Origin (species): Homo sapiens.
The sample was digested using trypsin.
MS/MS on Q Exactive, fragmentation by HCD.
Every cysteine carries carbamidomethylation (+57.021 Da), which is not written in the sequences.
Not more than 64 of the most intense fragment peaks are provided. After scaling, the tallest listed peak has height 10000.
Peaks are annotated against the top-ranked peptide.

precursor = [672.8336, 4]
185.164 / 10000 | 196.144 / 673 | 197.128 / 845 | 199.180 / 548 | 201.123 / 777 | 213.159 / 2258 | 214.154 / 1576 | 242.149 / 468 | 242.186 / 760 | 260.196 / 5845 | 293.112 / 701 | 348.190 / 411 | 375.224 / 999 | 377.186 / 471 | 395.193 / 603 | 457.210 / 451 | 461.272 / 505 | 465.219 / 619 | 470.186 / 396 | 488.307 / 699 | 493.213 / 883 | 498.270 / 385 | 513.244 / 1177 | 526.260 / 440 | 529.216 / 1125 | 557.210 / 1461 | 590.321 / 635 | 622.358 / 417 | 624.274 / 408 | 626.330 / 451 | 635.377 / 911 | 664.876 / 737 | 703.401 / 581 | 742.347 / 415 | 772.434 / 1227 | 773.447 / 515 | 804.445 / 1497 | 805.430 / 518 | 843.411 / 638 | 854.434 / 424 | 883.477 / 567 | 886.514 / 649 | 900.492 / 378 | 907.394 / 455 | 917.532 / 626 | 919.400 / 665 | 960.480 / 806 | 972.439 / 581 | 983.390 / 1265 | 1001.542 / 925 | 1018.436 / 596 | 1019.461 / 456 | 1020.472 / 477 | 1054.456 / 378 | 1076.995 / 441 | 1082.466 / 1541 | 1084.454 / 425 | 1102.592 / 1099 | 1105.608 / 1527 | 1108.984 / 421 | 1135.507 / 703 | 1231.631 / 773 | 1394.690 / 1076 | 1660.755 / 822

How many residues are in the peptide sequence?
The peptide has 25 residues.

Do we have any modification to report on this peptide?
Yes; oxidation on M5.

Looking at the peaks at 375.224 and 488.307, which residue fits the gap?
The two peaks differ by 113.083; this matches leucine or isoleucine (L/I), residue mass 113.084.

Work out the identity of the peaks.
{"y2+ +IK": 260.196, "y3+ +D": 375.224, "y4+ +I": 488.307, "y5+ +F": 635.377, "y6+ +H": 772.434, "y7+ +Q": 900.492, "y8+ +T": 1001.542, "y9+ +T": 1102.592, "y10+ +E": 1231.631, "y11+ +Y": 1394.690, "y18++": 960.480, "b2+ +LV": 213.159, "y2-H2O+": 242.186, "a2+": 185.164, "internal YE": 293.112, "internal HFID": 513.244}

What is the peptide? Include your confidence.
{"LVSGM(+15.99)QHPGSAGGVYETTQHFIDIK": "99%"}